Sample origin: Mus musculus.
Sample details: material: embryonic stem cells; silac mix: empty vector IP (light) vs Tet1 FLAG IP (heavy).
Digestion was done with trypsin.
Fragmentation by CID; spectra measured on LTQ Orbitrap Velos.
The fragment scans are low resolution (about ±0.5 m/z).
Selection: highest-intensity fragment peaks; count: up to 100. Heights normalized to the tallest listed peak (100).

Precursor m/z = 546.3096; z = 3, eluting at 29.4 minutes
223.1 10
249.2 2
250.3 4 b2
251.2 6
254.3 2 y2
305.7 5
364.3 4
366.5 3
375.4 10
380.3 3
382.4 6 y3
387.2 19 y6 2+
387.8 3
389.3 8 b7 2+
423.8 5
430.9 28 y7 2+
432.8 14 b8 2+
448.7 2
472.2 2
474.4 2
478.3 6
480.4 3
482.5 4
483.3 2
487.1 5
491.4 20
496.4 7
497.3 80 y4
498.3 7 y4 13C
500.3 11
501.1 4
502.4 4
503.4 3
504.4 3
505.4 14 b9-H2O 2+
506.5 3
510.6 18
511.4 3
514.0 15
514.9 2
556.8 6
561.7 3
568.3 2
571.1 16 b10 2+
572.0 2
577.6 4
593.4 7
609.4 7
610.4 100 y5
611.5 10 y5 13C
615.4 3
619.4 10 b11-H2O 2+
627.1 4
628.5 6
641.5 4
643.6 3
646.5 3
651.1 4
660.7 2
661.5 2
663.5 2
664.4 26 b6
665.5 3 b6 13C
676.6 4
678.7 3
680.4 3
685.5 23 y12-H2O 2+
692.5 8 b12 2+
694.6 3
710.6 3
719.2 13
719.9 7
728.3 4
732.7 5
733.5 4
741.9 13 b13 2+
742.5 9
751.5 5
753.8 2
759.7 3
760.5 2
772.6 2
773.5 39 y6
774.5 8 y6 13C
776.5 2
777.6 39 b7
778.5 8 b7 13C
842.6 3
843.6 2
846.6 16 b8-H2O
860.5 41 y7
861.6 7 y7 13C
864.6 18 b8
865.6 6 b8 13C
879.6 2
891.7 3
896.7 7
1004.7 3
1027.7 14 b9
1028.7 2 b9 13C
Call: LK(+8.01)VEDALSYLDQVK(+8.01)
Match confidence: almost certain
Modifications: a heavy SILAC label on K2 and a heavy SILAC label on K14
Calculated monoisotopic mass: 1635.9054 Da
Matched intensity: 64%
Bond coverage: 9 of 13
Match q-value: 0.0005
Taxon: Mus musculus
Measured neutral mass: 1635.907 Da